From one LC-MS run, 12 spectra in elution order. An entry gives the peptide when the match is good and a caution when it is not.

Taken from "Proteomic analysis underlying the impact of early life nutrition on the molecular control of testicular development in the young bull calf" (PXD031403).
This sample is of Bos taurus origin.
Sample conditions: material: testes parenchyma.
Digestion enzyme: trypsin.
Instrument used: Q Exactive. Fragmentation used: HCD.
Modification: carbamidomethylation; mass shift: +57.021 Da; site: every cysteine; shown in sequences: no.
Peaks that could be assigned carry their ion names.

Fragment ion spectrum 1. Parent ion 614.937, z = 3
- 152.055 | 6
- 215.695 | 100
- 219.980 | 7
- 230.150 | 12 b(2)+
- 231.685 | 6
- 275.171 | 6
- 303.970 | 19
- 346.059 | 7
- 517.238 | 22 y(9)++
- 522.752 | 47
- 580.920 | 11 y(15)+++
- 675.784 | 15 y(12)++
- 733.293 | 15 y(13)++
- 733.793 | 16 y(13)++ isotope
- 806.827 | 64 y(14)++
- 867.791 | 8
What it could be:
  TKFDSDDERDENGASR selected as M+1 | 90%
Calculated mass: 1840.7824 Da
Matched intensity: 43%
Bonds covered: 5 of 15
Taxon: Bos taurus

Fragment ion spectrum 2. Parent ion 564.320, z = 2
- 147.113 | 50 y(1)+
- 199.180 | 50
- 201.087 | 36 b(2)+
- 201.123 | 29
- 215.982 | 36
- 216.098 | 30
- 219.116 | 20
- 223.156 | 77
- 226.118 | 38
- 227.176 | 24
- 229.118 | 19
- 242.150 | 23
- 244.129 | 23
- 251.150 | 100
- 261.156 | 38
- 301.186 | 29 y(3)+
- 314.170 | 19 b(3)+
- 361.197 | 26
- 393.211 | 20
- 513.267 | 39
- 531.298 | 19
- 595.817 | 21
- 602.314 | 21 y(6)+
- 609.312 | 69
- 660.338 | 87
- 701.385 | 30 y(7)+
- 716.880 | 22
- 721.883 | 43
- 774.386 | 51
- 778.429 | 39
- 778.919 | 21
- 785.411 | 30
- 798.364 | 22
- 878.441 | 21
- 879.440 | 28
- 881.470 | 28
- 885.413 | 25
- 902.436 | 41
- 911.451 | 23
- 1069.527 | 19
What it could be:
  AELLVTEAPGK | 85%
Calculated mass: 1126.6234 Da
Matched intensity: 13%
Bonds covered: 6 of 10
Taxon: Bos taurus

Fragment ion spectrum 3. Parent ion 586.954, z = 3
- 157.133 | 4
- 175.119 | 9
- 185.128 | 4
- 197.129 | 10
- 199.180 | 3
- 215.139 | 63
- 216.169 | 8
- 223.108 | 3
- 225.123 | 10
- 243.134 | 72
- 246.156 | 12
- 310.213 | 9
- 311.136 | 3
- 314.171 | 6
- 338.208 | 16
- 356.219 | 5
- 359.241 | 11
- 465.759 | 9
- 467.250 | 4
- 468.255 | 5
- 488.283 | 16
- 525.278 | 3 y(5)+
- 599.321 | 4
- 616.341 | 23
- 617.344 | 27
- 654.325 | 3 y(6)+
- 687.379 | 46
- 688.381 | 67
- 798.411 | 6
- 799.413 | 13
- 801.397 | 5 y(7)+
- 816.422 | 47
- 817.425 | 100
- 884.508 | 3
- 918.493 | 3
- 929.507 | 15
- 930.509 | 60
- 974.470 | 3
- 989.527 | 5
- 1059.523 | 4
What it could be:
  DKPDNFQLFQ(deam)SPHGK | 45%

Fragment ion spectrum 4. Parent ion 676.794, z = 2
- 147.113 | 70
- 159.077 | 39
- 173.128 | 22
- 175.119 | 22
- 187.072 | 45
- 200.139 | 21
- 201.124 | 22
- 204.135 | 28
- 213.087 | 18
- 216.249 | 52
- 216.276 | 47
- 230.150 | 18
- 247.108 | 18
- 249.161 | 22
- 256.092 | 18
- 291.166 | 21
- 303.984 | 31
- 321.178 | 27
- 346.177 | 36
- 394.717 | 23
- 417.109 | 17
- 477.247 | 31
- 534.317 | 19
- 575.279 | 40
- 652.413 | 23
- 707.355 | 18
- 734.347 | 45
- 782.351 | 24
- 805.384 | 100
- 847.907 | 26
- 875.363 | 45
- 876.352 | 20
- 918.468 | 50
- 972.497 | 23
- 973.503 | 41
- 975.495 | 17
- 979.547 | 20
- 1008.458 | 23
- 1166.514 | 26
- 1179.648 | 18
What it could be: unidentified

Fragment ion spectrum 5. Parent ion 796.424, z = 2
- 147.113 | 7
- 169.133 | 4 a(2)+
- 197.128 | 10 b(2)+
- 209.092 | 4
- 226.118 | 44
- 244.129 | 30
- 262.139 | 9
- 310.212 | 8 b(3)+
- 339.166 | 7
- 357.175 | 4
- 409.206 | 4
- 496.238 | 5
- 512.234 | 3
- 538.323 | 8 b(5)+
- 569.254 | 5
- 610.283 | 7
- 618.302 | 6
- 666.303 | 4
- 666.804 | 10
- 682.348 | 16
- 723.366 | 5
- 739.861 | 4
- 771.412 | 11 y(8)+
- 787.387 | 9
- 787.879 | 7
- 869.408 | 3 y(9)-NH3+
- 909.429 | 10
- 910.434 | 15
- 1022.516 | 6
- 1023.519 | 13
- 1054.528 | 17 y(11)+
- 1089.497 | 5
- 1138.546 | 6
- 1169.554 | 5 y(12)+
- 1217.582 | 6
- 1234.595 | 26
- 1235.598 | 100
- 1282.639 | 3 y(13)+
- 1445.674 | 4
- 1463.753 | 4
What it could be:
  PVILDPADPTGNVAGR | 85%
Calculated mass: 1590.8366 Da
Matched intensity: 15%
Bonds covered: 5 of 15

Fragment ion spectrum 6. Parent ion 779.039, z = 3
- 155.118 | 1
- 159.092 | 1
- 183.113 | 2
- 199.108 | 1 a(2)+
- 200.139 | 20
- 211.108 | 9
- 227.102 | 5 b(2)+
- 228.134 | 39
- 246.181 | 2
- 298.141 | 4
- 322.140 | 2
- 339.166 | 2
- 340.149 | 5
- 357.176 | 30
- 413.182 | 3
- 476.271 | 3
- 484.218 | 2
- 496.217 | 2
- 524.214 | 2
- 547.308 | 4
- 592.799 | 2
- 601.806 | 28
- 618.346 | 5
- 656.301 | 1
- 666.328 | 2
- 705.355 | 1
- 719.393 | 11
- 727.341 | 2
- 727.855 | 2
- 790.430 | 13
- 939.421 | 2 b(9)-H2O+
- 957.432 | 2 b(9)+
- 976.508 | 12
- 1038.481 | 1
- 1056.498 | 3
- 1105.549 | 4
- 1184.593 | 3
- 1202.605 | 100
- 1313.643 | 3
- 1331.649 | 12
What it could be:
  EPEEVQGSTDVALSVKCDNEK selected as M+1 | 25%
  CGKYVDTGILACDLQRM(ox)YR | 10%
Another sequence also explains some of the peaks.

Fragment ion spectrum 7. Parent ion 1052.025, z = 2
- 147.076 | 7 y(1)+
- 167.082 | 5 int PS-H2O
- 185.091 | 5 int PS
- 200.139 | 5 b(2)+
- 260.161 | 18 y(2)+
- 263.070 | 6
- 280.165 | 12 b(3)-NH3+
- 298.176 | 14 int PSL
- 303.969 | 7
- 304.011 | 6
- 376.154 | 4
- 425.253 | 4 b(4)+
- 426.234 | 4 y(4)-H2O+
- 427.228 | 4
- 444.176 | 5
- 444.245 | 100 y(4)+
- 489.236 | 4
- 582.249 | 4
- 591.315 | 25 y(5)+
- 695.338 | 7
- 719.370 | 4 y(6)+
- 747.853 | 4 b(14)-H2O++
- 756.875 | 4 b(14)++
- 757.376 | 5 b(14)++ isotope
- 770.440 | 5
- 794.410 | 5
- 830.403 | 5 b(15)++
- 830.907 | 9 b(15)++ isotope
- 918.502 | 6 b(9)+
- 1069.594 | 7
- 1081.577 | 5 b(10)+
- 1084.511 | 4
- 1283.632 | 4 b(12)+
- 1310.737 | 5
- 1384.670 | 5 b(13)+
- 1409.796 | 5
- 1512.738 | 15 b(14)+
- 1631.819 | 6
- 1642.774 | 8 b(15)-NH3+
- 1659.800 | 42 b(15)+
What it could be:
  KAPQGPPEIYSDTQFPSLQ | 99%
Calculated mass: 2102.0320 Da
Matched intensity: 79%
Bonds covered: 10 of 18
Taxon: Bos taurus
Specificity: one end was not made by the enzyme

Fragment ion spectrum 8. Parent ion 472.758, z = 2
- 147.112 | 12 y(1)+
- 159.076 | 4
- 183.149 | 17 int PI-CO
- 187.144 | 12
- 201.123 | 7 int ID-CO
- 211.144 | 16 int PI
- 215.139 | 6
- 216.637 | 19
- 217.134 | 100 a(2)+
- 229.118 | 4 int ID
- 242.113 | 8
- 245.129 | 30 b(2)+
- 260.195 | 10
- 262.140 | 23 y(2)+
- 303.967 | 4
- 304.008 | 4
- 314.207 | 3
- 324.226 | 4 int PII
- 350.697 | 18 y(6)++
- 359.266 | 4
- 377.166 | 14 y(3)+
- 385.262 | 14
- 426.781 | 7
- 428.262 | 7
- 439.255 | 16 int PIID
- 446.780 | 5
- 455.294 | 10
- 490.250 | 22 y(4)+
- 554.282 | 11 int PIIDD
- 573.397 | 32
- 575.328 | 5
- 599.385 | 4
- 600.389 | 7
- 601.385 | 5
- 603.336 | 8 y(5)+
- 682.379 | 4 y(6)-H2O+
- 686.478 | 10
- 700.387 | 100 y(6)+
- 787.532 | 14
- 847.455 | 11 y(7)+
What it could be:
  PFPIIDDK | 99%
Calculated mass: 943.5015 Da
Matched intensity: 68%
Bonds covered: 7 of 7
Specificity: one end was not made by the enzyme

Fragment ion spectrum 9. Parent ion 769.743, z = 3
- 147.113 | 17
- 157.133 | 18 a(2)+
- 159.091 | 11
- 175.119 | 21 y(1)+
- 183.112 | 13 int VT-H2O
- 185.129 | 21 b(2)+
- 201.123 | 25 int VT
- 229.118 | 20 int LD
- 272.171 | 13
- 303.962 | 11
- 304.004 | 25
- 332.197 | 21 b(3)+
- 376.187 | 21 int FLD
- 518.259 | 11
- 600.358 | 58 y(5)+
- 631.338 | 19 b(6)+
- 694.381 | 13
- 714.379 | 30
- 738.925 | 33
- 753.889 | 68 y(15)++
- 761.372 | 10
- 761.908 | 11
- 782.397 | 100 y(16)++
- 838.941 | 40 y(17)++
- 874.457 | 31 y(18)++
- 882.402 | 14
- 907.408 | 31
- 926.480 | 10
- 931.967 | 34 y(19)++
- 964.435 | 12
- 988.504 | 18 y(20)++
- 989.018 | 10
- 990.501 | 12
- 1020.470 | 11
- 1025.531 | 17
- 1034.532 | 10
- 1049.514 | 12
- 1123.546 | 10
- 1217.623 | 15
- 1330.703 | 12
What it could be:
  ALFLDALGPPPVTGEGGDP(ox)GVRR | 35%

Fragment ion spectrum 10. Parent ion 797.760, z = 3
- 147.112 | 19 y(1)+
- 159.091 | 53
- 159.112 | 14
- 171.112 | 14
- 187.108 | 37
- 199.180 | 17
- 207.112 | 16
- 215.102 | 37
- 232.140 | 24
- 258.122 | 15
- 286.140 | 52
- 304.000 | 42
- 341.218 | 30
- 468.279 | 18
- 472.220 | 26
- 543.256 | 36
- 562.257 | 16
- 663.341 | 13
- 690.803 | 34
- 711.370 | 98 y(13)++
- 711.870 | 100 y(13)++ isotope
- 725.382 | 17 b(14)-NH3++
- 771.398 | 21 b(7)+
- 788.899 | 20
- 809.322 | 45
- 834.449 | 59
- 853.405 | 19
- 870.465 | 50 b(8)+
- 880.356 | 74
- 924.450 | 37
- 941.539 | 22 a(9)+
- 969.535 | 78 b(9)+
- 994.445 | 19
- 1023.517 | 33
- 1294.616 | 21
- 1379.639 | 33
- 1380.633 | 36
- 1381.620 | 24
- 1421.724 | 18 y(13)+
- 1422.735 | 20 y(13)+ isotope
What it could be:
  SLRGEEVVVPPGFVGYVVTEEK selected as M+1 | 90%
Calculated mass: 2389.2529 Da
Matched intensity: 33%
Bonds covered: 4 of 21
Taxon: Bos taurus

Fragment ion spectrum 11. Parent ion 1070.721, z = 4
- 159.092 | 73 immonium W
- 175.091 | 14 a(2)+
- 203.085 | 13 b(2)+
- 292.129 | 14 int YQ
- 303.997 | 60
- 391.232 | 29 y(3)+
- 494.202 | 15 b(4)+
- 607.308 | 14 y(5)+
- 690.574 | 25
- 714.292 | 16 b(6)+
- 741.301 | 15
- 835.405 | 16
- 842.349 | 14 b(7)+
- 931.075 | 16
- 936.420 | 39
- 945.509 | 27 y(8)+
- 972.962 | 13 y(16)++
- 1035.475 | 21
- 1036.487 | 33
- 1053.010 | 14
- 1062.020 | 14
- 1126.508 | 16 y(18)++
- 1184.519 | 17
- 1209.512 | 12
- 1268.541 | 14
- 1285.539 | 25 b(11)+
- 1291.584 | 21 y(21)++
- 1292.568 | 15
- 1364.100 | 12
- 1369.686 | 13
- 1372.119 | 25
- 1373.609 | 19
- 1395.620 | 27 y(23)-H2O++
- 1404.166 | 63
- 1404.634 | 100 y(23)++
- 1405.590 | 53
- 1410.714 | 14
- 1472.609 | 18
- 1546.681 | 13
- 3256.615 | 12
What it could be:
  MAYQGYQNSQNWPEN(deam)TNFCFEPEHM(ox)VNPIQTDPFK selected as M+1 | 30%
  MAYQGYQNSQNWPENTNFCFEPEHM(ox)VNPIQTDPFK selected as M+2 | 25%
  MAYQGYQNSQNWPENTN(deam)FCFEPEHM(ox)VNPIQTDPFK selected as M+1 | 25%
Either deamidation, or the instrument picked a heavier isotope.

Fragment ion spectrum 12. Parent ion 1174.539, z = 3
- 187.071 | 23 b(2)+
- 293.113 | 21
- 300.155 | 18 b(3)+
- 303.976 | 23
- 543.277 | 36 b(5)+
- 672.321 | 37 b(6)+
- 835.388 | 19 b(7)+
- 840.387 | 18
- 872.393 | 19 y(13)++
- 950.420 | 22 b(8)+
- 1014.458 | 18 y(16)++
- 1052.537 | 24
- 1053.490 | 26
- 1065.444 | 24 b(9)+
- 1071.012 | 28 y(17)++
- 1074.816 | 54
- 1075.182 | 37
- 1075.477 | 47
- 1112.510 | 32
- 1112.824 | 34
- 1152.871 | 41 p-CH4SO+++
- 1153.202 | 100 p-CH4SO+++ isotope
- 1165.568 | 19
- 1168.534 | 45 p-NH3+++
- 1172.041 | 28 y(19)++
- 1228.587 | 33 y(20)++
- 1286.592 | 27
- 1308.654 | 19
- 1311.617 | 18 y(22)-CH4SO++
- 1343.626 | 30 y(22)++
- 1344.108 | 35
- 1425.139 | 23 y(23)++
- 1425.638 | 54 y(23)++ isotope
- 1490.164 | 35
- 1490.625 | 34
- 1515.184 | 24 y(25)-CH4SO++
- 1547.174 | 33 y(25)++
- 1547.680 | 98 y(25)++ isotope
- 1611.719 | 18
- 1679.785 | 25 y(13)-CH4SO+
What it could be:
  DALKDEYDDLSDLNAVQMESVREWEM(ox)QFK selected as M+1 | 50%
  DALKDEYDDLSDLNAVQM(ox)ESVREWEMQFK selected as M+1 | 35%
Same sequence; the site is what is uncertain.
Taxon: Bos taurus